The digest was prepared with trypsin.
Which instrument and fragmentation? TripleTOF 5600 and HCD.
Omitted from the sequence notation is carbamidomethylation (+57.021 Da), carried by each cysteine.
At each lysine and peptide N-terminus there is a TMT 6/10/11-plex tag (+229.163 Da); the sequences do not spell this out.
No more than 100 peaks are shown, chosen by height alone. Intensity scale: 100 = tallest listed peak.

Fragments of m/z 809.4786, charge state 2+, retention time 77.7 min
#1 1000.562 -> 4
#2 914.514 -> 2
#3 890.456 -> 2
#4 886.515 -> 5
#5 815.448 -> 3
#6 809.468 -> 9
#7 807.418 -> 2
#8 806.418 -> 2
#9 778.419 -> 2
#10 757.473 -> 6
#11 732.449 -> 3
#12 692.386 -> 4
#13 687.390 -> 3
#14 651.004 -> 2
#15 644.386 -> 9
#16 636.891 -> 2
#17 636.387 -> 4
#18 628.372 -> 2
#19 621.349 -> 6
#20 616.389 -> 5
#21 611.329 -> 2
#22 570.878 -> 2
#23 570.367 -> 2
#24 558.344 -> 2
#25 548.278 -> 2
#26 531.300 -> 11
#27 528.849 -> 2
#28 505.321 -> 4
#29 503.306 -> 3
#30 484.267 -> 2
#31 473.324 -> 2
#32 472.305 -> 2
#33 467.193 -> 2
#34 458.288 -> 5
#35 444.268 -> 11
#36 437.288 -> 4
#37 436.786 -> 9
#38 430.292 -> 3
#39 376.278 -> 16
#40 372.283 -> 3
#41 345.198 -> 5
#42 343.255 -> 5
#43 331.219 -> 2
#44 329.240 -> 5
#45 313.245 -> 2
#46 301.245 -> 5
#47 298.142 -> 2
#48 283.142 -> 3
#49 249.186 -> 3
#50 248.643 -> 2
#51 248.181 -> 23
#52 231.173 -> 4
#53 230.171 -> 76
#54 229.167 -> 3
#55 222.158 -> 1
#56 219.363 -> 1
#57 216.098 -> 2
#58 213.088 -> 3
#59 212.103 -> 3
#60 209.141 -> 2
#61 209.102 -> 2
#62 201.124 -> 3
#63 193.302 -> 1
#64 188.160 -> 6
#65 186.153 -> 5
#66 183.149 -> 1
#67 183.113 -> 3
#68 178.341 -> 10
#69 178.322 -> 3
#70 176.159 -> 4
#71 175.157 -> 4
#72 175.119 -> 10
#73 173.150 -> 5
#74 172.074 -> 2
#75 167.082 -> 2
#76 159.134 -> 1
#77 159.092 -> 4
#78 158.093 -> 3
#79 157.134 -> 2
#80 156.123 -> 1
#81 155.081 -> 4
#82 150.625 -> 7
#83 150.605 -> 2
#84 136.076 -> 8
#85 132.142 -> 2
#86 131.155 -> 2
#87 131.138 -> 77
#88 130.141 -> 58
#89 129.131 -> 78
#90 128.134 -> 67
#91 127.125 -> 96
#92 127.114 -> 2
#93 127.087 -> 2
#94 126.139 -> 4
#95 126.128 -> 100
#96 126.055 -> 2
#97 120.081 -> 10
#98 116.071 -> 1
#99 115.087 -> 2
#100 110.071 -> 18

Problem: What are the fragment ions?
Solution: 126.128: tag reporter, 127.125: tag reporter, 129.131: tag reporter, 131.138: tag reporter, 230.171: tag ion, 128.134: tag reporter, 130.141: tag reporter, 376.278: y1, 444.268: b2, 531.300: b3, 644.386: b4, 757.473: b5, 616.389: a4, 301.245: a1, 886.515: b6, 329.240: b1, 1000.562: b7, 231.173: tag ion 13C, 505.321: y2, 732.449: y4, 503.306: a3, 132.142: tag reporter 13C

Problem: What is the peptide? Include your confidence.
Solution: VDSLLENLEK
How sure: very strong, 99%